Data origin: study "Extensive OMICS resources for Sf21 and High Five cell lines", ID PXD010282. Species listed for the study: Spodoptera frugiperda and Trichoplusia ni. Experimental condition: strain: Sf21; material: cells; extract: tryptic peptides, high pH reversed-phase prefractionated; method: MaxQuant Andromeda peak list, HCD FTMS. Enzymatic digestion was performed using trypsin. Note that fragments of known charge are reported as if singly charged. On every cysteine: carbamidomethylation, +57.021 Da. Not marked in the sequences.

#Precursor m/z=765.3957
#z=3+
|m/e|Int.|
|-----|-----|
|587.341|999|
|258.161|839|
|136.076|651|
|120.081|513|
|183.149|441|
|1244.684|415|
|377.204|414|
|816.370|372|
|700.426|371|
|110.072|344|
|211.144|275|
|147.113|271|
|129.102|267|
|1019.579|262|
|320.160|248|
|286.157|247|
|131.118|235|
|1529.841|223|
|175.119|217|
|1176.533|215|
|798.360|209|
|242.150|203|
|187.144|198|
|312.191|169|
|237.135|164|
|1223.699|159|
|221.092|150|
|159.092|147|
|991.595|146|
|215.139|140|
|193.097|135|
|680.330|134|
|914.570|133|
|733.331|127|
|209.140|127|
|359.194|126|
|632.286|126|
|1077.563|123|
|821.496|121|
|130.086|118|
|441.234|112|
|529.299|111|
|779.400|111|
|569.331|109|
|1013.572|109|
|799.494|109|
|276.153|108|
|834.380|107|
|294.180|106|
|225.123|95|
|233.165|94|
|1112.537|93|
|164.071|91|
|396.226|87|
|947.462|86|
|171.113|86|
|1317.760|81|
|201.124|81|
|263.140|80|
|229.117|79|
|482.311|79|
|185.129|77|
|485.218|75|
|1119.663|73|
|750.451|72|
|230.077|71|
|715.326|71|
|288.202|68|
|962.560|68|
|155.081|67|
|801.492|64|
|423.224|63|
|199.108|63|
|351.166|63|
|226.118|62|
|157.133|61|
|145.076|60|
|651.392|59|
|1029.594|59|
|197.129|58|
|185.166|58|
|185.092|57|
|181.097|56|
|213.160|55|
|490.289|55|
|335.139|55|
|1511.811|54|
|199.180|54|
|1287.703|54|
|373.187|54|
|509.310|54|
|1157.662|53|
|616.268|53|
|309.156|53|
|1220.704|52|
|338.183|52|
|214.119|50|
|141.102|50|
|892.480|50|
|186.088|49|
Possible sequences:
* HVTM[Oxidation]FTTLDGGVGYVLPITEK: confident, 99%
Mods: oxidation on M4 | Chemical formula: C104H164N24O32S | Monoisotopic mass: 2293.1664 Da | Cleavages seen: 17 of 20 | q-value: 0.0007
Explained peaks:
- 110.072: Imm-H
- 120.081: Imm-F
- 129.102: y1-H2O+
- 130.086: y1-NH3+
- 136.076: Imm-Y
- 147.113: y1+
- 183.149: internal-LP-CO
- 185.166: internal-VL-CO
- 187.144: internal-TL-CO
- 193.097: internal-GY-CO
- 197.129: internal-TL-H2O
- 201.124: internal-VT
- 209.140: a2+
- 211.144: internal-LP
- 213.160: internal-VL
- 214.119: internal-GGV
- 215.139: internal-TL
- 221.092: internal-GY
- 229.117: internal-LD
- 230.077: internal-DGG
- 237.135: b2+
- 263.140: internal-YV
- 276.153: y2+
- 294.180: internal-PIT-H2O
- 312.191: internal-PIT
- 320.160: internal-VGY
- 338.183: b3+
- 359.194: y3-H2O+
- 377.204: y3+
- 441.234: internal-PITE
- 485.218: b4+
- 490.289: y4+
- 569.331: y5-H2O+
- 587.341: y5+
- 632.286: b5+
- 700.426: y6+
- 715.326: b6-H2O+
- 733.331: b6+
- 799.494: y7+
- 816.370: b7-H2O+
- 834.380: b7+
- 947.462: b8+
- 962.560: y8+
- 1019.579: y9+
- 1112.537: b11-CH4SO+
- 1157.662: y11-H2O+
- 1176.533: b11+